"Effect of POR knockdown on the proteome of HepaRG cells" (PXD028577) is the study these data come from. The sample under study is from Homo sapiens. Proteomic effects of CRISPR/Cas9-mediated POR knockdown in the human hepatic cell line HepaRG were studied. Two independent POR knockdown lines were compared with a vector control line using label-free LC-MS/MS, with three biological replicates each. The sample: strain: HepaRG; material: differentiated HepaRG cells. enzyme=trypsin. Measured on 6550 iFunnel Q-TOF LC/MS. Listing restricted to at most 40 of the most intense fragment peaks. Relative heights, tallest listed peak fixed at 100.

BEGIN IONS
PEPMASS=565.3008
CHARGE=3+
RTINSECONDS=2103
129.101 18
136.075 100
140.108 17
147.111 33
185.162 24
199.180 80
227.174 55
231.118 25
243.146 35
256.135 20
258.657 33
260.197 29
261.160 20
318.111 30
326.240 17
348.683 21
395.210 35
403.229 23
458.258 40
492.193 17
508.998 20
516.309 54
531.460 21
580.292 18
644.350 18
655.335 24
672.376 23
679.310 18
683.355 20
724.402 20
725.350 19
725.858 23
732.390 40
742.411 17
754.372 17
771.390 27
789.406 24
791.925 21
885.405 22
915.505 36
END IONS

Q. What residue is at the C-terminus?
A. That is arginine (R).

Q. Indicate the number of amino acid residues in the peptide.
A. 15 residues in total.

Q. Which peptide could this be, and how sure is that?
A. IIVVMDAYGSELVER, confident, 99%

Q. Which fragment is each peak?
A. 136.075 = immonium Y, 199.180 = a2, 227.174 = b2, 258.657 = y4++, 318.111 = internal-MDA, 326.240 = b3, 395.210 = y7++, 403.229 = y3, 516.309 = y4, 724.402 = b7-H2O, 725.350 = y13-H2O++, 725.858 = y13-NH3++, 732.390 = y6, 742.411 = b7, 771.390 = y7-H2O, 789.406 = y7

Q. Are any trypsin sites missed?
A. The peptide contains none.

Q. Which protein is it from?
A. Long-chain-fatty-acid--CoA ligase 1 (ACSL1, P33121), residues 223 to 237.

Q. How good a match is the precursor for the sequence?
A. Computed m/z 565.2992, giving +2.9 ppm error.